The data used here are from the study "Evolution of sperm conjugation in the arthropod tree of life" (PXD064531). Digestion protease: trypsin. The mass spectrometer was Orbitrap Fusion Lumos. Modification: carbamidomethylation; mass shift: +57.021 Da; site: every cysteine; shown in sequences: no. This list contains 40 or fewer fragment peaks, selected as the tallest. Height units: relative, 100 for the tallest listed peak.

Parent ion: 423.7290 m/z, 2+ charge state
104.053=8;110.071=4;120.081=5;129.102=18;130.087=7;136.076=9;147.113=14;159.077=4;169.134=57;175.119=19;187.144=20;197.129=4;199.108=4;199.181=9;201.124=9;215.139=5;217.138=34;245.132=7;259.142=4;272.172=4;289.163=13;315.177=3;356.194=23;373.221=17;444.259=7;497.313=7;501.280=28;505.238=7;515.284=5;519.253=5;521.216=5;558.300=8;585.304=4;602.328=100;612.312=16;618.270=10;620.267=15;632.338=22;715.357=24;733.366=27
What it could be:
* QGGAICIK	0.60
* none of these	0.40
Observed mass: 845.443 Da
Assigned peaks:
- y1-H2O, 129.102
- y1, 147.113
- y1-NH3, 130.087